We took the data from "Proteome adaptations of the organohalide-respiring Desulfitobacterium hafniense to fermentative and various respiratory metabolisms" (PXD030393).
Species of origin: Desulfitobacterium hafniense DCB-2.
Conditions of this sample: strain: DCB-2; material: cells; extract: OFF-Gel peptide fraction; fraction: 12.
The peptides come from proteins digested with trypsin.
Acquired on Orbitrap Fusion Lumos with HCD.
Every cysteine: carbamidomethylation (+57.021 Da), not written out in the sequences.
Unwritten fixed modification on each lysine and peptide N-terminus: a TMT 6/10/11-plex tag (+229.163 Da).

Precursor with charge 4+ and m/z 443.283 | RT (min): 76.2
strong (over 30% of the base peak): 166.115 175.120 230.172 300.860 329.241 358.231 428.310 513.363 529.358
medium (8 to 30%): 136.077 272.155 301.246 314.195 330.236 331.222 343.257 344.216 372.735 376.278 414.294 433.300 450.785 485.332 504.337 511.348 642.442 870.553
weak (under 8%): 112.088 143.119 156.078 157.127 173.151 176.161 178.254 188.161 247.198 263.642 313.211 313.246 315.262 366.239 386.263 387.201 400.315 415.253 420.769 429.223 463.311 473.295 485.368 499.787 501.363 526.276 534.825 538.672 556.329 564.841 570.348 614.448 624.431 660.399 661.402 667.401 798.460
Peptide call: VVTLLDKPDRR (prob. 99%)
Mods: only the fixed ones
Elemental formula: C73[13C]8H142N20[15N]2O21
Calculated mass: 1769.0929 Da
Share of listed intensity explained: 62%
Backbone bonds with an ion: 8 of 10
Source protein: Hypoxanthine phosphoribosyltransferase (Dhaf_1437, B8FNW6)
Measured neutral mass: 1769.103 Da
Stretches of unproven order: L5-D6, P8-D9
Identified fragments: [(112.09, "immonium R-NH3"), (166.12, "y2++"), (175.12, "y1+"), (230.17, "cleaved tag"), (263.64, "y4-NH3++"), (272.16, "y4++"), (300.86, "y5+++"), (301.25, "a1+"), (313.21, "y2-H2O+"), (314.20, "y2-NH3+"), (329.24, "b1+"), (331.22, "y2+"), (400.32, "a2+"), (428.31, "b2+"), (429.22, "y3-NH3+"), (450.79, "y5++"), (473.30, "int(DK)"), (499.79, "y6-NH3++"), (501.36, "a3+"), (511.35, "b3-H2O+"), (526.28, "y4-NH3+"), (529.36, "b3+"), (556.33, "y7-NH3++"), (564.84, "y7++"), (570.35, "int(DKP)"), (614.45, "a4+"), (624.43, "b4-H2O+"), (642.44, "b4+"), (870.55, "b6+")]